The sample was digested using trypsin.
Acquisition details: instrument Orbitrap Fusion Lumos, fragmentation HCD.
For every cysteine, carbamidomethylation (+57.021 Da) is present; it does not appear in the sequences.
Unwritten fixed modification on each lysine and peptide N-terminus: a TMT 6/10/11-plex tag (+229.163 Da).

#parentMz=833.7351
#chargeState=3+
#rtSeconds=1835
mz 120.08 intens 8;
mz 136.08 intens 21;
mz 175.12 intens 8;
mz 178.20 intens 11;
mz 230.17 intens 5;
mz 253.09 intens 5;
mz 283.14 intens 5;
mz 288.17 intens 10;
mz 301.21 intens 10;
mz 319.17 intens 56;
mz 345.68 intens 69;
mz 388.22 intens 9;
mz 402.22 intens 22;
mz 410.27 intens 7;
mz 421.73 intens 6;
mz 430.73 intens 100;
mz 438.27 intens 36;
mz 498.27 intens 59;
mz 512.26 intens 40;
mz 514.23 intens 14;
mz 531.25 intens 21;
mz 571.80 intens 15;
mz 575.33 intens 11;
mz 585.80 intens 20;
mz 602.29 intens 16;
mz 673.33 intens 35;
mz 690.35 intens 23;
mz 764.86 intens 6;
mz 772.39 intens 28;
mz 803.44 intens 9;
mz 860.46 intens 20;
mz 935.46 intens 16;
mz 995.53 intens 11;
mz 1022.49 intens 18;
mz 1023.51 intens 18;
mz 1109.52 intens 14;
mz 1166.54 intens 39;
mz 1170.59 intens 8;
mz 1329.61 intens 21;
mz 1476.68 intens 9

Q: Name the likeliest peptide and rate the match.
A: AHHDLGYFYGSSYVAAPDGSR
Confidence: confident, 99%

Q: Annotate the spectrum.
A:
y1 +R 175.12
y3 +GS 319.17
y5 +PD 531.25
y6 +A 602.29
y7 +A 673.33
y8 +V 772.39
y9 +Y 935.46
y10 +S 1022.49
y11 +S 1109.52
y12 +G 1166.54
y13 +Y 1329.61
y14 +F 1476.68
b1 +A 301.21
b2 +H 438.27
b3 +H 575.33
b3²⁺ 288.17
b4 +D 690.35
b4²⁺ 345.68
b5 +L 803.44
b5²⁺ 402.22
b6 +G 860.46
b6²⁺ 430.73
b7 +Y 1023.51
b7²⁺ 512.26
b8 +F 1170.59
b8²⁺ 585.80
y5-NH3 514.23
b6-H2O²⁺ 421.73
a2 410.27
a7 995.53
int(HD) 253.09
immonium F 120.08
immonium Y 136.08
tag ion 230.17

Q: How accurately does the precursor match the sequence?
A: Using the theoretical m/z of 833.7345, one obtains an error of +0.7 ppm.

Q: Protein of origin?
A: Beta-ureidopropionase (Upb1, Q8VC97), residues 306 to 326.